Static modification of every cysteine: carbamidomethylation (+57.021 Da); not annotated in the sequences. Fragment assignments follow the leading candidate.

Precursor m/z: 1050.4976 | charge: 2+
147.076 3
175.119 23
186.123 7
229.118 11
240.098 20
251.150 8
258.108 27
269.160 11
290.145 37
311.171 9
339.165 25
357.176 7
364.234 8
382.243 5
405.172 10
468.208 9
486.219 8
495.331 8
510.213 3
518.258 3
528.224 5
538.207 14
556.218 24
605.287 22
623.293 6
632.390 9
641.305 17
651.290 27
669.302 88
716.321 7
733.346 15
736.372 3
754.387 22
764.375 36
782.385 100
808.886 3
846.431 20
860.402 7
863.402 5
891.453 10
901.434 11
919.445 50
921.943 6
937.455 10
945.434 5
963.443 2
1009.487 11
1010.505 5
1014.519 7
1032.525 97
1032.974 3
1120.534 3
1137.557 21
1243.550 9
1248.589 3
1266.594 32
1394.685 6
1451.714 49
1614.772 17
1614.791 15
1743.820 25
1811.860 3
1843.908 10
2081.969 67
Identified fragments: y1 175.119 | y2 290.145 | y3 405.172 | y4 518.258 | y5 605.287 | y6 733.346 | y7 846.431 | y8 1009.487 | y9 1137.557 | y10 1266.594 | y11 1394.685 | y12 1451.714 | y13 1614.772 | y14 1743.820 | y15^2 921.943 | b2 258.108 | b3 357.176 | b4 486.219 | b8 963.443 | y6-NH3 716.321 | y9-NH3 1120.534 | y10-H2O 1248.589 | y14-H2O^2 863.402 | b2-H2O 240.098 | b3-H2O 339.165 | b4-H2O 468.208 | b8-H2O 945.434
Peptide call: EQVEYGKEQYLQSIDDR
Confidence: 0.99
Other possibilities: -
Elemental formula: C90H138N24O34
Precursor error: -0.0 ppm
Intensity explained: 36%
Bonds covered: 15 of 16
Organism: Nematostella vectensis
Order not shown by the fragments: E1-Q2

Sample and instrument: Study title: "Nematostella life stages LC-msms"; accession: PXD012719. This sample is of Nematostella vectensis origin. Proteins were proteolysed with trypsin. The peptides were measured on Q Exactive. Peaks come from MaxQuant's processed lists, in which most multiply charged fragments are given as 1+.